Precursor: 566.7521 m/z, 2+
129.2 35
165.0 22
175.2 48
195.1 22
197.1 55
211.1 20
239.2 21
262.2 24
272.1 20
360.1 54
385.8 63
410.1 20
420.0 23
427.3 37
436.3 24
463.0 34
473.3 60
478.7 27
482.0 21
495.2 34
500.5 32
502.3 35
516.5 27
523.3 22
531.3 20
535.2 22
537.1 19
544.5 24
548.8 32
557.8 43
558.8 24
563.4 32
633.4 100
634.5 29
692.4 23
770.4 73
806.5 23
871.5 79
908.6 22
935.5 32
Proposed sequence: TC(cam)THC(cam)IGQR (confident, 99%)
Modifications: carbamidomethylation on C2 and carbamidomethylation on C5
Theoretical neutral mass: 1131.4913 Da
Matched intensity: 45%
Bonds covered: 7 of 8
Residues whose order the peaks leave open: G7-Q8
Peak labels: y1 (175.2) | b2 (262.2) | y3 (360.1) | y6++ (385.8) | y7++ (436.3) | y4 (473.3) | y8++ (516.5) | precursor-H2O++ (557.8) | y5 (633.4) | y5 isotope (634.5) | y6 (770.4) | y7 (871.5)

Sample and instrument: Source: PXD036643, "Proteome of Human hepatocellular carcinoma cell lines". Sample species: Homo sapiens. Recorded for this sample: run type: fraction series; strain: HCCLM3; material: cultured cells; health: hepatocellular carcinoma; medium: DMEM with 10% fetal bovine serum; extract: whole-cell lysate tryptic peptides, high-pH reversed-phase fractionated; fraction: 2. The digestion used trypsin. Spectra from Q Exactive HF, fragmentation method HCD. MS2 resolution: low (0.5 m/z tolerance).